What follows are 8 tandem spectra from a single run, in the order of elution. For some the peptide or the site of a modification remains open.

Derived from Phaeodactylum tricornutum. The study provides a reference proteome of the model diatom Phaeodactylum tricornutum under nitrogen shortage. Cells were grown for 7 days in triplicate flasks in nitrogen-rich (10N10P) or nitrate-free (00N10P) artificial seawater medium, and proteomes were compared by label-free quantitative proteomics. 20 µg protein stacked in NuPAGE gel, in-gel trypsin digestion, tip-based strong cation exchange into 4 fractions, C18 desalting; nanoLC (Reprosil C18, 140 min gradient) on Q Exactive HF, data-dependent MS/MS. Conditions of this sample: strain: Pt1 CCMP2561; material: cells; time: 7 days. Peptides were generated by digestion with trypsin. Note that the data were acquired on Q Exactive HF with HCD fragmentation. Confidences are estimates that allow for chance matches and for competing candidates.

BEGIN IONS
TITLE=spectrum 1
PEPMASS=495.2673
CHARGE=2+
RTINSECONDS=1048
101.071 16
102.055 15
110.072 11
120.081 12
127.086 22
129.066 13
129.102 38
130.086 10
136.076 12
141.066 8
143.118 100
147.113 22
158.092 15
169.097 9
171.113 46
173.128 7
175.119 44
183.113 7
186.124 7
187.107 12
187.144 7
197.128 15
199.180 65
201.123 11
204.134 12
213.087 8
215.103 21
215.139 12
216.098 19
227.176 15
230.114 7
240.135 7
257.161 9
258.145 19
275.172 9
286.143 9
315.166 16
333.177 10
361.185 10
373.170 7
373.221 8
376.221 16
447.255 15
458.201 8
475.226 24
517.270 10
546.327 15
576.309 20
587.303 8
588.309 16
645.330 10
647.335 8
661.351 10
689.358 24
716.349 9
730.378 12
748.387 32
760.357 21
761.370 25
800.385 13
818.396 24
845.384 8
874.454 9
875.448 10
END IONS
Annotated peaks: y1 +K 147.113; y2 +Q 275.172; y3 +T 376.221; y4 +A 447.255; y5 +V 546.327; y6 +D 661.351; y7 +S 748.387; b2 +AG 129.066; y1-H2O 129.102; y1-NH3 130.086; y2-H2O 257.161; y2-NH3 258.145; y7-H2O 730.378; a2 101.071
Match: AGLSDVATQK
Match confidence: secure
Other candidates: n/a
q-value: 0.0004
Protein match: Delta-1-pyrroline-5-carboxylate synthase (P5CS, B7GBH2)
Location: 608-617
Precursor neutral mass: 988.520 Da

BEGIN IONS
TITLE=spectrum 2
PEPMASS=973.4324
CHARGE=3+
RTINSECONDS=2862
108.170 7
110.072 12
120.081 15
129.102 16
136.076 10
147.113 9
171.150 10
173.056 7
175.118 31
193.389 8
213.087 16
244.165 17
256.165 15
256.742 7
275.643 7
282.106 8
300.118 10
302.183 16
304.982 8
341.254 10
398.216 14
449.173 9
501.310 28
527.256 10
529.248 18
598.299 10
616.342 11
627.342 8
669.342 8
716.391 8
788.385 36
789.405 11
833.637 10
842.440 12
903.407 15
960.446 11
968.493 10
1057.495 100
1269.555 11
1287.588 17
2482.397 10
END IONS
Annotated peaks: y1 +R 175.118; y4 +LVN 501.310; y5 +D 616.342; y7 +GD 788.385; y8 +D 903.407; y9 +G 960.446; y10 +P 1057.495; y10 2+ 529.248; b3 +FIH 398.216; b4 +E 527.256; b5 +A 598.299; b6 +A 669.342; b13-H2O 1269.555; int(DG) 173.056; int(PD) 213.087; int(SPD-H2O) 282.106; int(SPD) 300.118; immonium H 110.072; immonium F 120.081
Match: FIHEAAGTSDGNSPDSFQPGDGDDLVNR
Match confidence: probable
Other candidates: n/a
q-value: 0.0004
Protein match: UDP-N-acetylglucosamine--peptide N-acetylglucosaminyltransferase (PHATR_44040, B5Y558)
Location: 603-630
Precursor neutral mass: 2917.275 Da

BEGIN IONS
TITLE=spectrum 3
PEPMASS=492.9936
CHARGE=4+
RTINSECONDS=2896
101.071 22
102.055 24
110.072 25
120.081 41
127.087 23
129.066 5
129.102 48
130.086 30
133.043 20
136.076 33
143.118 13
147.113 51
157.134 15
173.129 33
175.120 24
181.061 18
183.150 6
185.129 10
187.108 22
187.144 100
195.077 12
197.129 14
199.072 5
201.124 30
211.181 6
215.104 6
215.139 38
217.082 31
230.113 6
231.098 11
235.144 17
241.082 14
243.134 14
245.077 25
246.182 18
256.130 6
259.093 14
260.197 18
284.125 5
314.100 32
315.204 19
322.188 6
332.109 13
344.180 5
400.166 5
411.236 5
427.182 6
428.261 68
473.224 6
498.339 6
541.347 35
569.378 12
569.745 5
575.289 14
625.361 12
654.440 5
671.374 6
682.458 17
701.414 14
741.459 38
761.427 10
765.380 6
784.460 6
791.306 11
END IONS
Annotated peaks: y1 +K 147.113; y2 +V 246.182; y5 +HEI 625.361; b2 +TL 215.139; b3 +E 344.180; b4 +E 473.224; y1-H2O 129.102; y1-NH3 130.086; y9-NH3 2+ 575.289; b2-H2O 197.129; a2 187.144; immonium Q 101.071; immonium E 102.055; immonium H 110.072; immonium F 120.081; immonium C(cam) 133.043
Match: TLEELGC(cam)QEFHHEIVK
Match confidence: probable
Other candidates: n/a
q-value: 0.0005
Protein match: MI domain-containing protein (PHATRDRAFT_50049, B7GCR5)
Location: 184-199
Precursor neutral mass: 1967.945 Da

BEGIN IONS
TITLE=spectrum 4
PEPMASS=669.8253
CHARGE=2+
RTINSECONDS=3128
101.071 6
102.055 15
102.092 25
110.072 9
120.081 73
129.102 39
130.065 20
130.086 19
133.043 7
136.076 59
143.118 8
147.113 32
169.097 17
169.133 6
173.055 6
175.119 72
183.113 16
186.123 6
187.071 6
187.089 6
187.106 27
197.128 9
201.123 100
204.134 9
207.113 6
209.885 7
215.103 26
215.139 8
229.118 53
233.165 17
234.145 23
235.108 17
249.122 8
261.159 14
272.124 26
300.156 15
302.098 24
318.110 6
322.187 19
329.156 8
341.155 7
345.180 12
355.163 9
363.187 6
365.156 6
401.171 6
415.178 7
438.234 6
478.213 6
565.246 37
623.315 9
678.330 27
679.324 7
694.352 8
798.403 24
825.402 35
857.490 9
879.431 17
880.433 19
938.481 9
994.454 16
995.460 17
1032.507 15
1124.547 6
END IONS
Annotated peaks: y1 +K 147.113; y2 +S 234.145; y3 +E 363.187; y4 +D 478.213; y5 +S 565.246; y6 +L 678.330; y7 +F 825.402; y8 +L 938.481; y10 +GE 1124.547; b2 +VD 215.103; b3 +G 272.124; b4 +E 401.171; y1-H2O 129.102; y1-NH3 130.086; y3-H2O 345.180; a2 187.106; int(GEL) 300.156; int(DGE) 302.098; immonium E 102.055; immonium F 120.081
Match: VDGELFLSDESK
Match confidence: secure
Other candidates: n/a
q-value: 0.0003
Protein match: Ras-related GTP-binding protein (PHATRDRAFT_14103, B7G3E2)
Location: 115-126
Precursor neutral mass: 1337.636 Da

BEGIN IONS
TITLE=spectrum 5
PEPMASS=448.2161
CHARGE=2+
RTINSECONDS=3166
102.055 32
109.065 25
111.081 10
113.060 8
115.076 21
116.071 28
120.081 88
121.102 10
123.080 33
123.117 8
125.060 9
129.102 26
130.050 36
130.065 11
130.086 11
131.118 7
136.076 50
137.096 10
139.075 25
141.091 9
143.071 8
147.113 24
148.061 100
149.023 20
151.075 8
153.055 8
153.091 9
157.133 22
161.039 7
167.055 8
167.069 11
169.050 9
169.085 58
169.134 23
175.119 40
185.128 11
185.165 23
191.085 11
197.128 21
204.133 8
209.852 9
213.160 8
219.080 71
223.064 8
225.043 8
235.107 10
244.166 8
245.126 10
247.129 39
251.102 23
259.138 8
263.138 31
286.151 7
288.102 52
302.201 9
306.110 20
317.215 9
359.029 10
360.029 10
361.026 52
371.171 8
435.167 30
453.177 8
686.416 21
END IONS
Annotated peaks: y1 +E 148.061; y2 +V 247.129; b2 +M(ox)A 219.080; b3 +S 306.110; b4 +F 453.177; y1-H2O 130.050; b3-H2O 288.102; b4-H2O 435.167; a2 191.085; immonium E 102.055; immonium F 120.081
Match: M(ox)ASFPVVE
Match confidence: secure
Other candidates: n/a
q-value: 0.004
Protein match: Cysteine protease (PHATRDRAFT_25433, B7FSZ7)
Location: 353-360
Precursor neutral mass: 894.418 Da

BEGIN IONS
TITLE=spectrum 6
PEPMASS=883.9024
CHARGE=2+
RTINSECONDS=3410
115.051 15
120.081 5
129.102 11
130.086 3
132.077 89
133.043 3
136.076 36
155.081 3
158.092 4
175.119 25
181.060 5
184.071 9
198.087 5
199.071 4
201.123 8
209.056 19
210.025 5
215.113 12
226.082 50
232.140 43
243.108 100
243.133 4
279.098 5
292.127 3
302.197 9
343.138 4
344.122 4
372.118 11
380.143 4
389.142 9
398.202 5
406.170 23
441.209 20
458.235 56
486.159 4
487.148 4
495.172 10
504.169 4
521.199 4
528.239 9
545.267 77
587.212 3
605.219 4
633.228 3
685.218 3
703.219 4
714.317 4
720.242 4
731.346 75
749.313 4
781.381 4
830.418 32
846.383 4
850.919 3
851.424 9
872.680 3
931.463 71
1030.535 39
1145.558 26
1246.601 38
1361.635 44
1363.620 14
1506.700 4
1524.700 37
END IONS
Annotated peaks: y1 +R 175.119; y2 +G 232.140; y4 +PE 458.235; y5 +S 545.267; y6 +W 731.346; y7 +V 830.418; y8 +T 931.463; y9 +V 1030.535; y10 +D 1145.558; y11 +T 1246.601; y12 +D 1361.635; y13 +Y 1524.700; b2 +NQ 243.108; b3 +Y 406.170; b4 +D 521.199; y1-NH3 158.092; y4-NH3 441.209; y5-NH3 528.239; y6-NH3 714.317; b2-NH3 226.082; b3-NH3 389.142; b4-NH3 504.169; b5-NH3 605.219; b6-NH3 720.242; a2 215.113; int(VT) 201.123; int(YD) 279.098; int(QY) 292.127; int(YDT) 380.143; int(YDTD) 495.172; immonium Y 136.076
Match: NQYDTDVTVWSPEGR
Match confidence: secure
Other candidates: n/a
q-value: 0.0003
Protein match: Proteasome alpha-type subunits domain-containing protein (PTTT1_LOCUS10396, A0A8J9S4L5)
Location: 4-18
Precursor neutral mass: 1765.790 Da

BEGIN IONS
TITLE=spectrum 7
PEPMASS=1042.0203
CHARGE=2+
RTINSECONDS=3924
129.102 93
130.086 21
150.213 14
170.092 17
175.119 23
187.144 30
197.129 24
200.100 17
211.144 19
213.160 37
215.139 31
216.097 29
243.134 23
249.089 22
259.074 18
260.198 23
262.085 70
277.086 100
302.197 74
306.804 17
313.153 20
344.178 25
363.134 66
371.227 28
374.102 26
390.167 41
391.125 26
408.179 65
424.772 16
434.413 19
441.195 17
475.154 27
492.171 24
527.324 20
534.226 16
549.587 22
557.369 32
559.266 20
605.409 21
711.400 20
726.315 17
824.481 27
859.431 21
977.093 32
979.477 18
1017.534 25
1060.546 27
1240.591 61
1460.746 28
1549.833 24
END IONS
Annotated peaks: y3 +M(ox)EI 408.179; b3 +KIE 371.227; b5 +GV 527.324; b9 1017.534; b13 1460.746; y2-H2O 243.134; y3-H2O 390.167; b7-CH4SO 711.400; b8-CH4SO 824.481
Match: KIEGVTM(ox)IETQTITNM(ox)EI
Match confidence: probable
Other candidates: n/a
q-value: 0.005
Protein match: Uncharacterized protein (PHATRDRAFT_47103, B7G2G3)
Location: 130-147
Precursor neutral mass: 2082.026 Da

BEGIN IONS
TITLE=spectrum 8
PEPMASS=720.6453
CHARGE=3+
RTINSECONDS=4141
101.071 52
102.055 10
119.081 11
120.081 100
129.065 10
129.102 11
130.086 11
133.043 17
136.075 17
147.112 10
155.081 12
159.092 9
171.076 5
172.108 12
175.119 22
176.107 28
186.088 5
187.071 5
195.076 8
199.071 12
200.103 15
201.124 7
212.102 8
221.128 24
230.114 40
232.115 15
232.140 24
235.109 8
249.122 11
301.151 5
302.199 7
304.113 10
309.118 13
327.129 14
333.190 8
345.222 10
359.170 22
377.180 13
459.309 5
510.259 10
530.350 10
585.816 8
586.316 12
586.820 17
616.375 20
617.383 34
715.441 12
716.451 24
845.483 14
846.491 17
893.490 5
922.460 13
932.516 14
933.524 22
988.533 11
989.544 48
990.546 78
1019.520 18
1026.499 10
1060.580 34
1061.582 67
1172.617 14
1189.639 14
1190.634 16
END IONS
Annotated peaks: y1 +K 147.112; y2 +W 333.190; y7 922.460; y8 +P 1019.520; y8 2+ 510.259; y1-H2O 129.102; y1-NH3 130.086; b2-H2O 199.071; b3-H2O 327.129; a1 102.055; immonium Q 101.071; immonium F 120.081; immonium C(cam) 133.043; immonium Y 136.075; immonium W 159.092
Match: ESQSGDFETC(cam)PPESLYWK
Match confidence: uncertain
Other candidates: n/a
Precursor neutral mass: 2158.914 Da